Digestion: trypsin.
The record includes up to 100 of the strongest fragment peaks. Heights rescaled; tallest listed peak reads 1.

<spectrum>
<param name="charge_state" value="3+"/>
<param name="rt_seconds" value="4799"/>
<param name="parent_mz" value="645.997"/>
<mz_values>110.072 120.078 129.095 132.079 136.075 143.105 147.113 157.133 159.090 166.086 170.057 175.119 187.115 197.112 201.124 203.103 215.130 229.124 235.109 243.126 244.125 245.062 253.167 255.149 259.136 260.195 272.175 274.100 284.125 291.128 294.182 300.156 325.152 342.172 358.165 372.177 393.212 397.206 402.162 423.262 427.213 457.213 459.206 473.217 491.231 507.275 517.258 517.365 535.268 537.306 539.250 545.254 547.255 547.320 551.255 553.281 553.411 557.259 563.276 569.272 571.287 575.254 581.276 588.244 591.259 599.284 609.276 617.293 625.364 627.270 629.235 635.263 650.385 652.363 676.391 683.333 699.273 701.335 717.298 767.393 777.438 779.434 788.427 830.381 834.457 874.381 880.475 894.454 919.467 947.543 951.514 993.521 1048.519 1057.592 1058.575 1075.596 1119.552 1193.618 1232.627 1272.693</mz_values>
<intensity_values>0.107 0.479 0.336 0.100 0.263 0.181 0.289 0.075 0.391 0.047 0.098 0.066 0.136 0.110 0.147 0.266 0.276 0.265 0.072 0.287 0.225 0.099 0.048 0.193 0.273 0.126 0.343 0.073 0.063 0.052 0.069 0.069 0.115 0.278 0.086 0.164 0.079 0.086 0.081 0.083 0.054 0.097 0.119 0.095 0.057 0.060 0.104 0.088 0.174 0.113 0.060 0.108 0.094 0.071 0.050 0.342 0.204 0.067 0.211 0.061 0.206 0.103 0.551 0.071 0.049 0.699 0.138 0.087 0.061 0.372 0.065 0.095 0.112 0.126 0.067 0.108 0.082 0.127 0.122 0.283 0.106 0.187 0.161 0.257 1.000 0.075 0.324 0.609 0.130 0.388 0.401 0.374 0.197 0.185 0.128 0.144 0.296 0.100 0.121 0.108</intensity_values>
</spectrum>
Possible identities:
  IEELTDEIVDELNYLK (confidence 99%)
Chemical formula: C86H138N18O32
Matched intensity: 16%
Bond coverage: 11 of 15
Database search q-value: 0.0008
Residues the ladder does not order: I1-E3, L4-D6
Peak annotations:
mz,ion
147.11,y1 +K
260.20,y2 +L
423.26,y3 +Y
537.31,y4 +N
650.39,y5 +L
779.43,y6 +E
894.45,y7 +D
993.52,y8 +V
372.18,b3 +IEE
701.34,b6 +LTD
830.38,b7 +E
683.33,b6-H2O
136.08,immonium Y
Likely co-fragmented peptide: IDIAIDSTGIFK (2+), giving y2 294.18, y6 652.36, y7 767.39, y8 880.48, y9 951.51